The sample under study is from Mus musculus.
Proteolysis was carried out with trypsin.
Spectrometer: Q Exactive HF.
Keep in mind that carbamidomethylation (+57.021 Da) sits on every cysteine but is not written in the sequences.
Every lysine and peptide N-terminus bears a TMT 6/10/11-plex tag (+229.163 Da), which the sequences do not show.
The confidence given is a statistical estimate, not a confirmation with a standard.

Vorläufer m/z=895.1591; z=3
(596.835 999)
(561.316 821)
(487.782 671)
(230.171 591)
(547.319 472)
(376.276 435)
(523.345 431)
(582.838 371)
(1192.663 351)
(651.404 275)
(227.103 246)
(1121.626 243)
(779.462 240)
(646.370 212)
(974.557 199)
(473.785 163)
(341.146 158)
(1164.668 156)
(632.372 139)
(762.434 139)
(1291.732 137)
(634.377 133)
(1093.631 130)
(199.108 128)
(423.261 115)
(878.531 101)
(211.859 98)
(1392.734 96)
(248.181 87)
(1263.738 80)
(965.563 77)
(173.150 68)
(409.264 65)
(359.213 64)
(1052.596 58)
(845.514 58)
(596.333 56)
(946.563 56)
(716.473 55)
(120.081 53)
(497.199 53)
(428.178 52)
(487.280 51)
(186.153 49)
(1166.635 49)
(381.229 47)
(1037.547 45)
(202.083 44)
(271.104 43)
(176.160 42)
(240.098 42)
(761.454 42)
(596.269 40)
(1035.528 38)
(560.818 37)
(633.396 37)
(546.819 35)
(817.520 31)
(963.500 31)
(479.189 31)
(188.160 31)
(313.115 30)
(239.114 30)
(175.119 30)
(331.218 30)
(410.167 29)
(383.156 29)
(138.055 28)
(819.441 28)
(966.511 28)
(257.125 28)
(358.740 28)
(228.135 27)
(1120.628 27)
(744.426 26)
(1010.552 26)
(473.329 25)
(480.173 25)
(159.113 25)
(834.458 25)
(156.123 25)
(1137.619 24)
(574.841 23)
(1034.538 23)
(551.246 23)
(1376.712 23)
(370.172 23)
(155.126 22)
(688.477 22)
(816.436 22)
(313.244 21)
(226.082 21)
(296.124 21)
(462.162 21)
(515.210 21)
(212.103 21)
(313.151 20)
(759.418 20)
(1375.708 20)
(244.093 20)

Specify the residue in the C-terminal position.
K, lysine.

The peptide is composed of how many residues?
17 amino acid residues.

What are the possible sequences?
EKEEFAVPENSSVQQFK, 0.99

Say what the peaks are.
120.081 immonium F, 199.108 internal PE-CO, 202.083 internal NS, 226.082 internal EN-H2O, 227.103 internal PE, 228.135 internal VQ, 230.171 cleaved tag, 244.093 internal EN, 257.125 internal QQ, 331.218 a1, 341.146 internal PEN, 358.740 b2++, 359.213 b1, 376.276 y1, 423.261 b3++, 428.178 internal PENS, 487.782 b4++, 515.210 internal PENSS, 523.345 y2, 561.316 b5++, 596.835 b6++, 633.396 y3-H2O, 634.377 y3-NH3, 646.370 b7++, 651.404 y3, 688.477 a2, 716.473 b2, 759.418 b9++, 761.454 y4-H2O, 762.434 y4-NH3, 779.462 y4, 816.436 b10++, 817.520 a3, 845.514 b3, 878.531 y5, 946.563 a4, 965.563 y6, 974.557 b4, 1052.596 y7, 1093.631 a5, 1121.626 b5, 1164.668 a6, 1166.635 y8, 1192.663 b6, 1263.738 a7, 1291.732 b7, 1375.708 y10-NH3, 1376.712 y10-NH3 M+1, 1392.734 y10

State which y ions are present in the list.
y1, y2, y3, y4, y5, y6, y7, y8 and y10.

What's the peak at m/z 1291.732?
The peak at m/z 1291.732 is assigned to b7, which represents the first 7 residues (EKEEFAV), charge 1+.